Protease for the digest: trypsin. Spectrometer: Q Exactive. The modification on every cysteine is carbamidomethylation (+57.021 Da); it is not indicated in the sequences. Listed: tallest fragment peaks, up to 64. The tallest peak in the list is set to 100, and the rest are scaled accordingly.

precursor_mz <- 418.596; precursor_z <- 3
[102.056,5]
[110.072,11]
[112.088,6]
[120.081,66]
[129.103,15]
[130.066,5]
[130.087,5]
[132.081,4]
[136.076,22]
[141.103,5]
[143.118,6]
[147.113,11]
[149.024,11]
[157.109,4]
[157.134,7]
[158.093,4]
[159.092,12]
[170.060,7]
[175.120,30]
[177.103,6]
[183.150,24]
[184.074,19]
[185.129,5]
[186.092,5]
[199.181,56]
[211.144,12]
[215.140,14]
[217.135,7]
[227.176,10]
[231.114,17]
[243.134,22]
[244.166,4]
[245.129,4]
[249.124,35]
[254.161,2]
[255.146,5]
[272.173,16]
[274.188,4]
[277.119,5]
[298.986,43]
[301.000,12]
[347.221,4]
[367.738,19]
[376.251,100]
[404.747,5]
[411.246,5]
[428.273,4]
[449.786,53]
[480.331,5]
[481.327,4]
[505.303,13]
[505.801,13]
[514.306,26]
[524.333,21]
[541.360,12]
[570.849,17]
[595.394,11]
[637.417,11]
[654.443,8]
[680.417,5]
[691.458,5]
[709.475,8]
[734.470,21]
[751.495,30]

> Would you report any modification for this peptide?
No.

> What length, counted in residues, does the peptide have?
Peptide length = 10 residues.

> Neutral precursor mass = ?
Subtract 1.00728 from the m/z and multiply the result by 3: 1252.766 Da.

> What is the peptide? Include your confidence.
1. LLEFPIIRPR: 99%

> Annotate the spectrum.
Imm-E: 102.056
Imm-R-NH3: 112.088
Imm-F: 120.081
y1-H2O+: 157.109
y1-NH3+: 158.093
y1+: 175.120
internal-PI-CO: 183.150
a2+: 199.181
internal-PI: 211.144
internal-LE-CO: 215.140
internal-FP-CO: 217.135
b2+: 227.176
internal-LE: 243.134
internal-FP: 245.129
internal-EF-CO: 249.124
y2-H2O+: 254.161
y2-NH3+: 255.146
y2+: 272.173
internal-EF: 277.119
y6-NH3++: 367.738
y6++: 376.251
y3-NH3+: 411.246
y3+: 428.273
y7++: 449.786
internal-PIIR: 480.331
y8-H2O++: 505.303
y8-H2O++ M+1: 505.801
y8++: 514.306
y4-NH3+: 524.333
y4+: 541.360
y9++: 570.849
y5-NH3+: 637.417
y5+: 654.443
y6-NH3+: 734.470
y6+: 751.495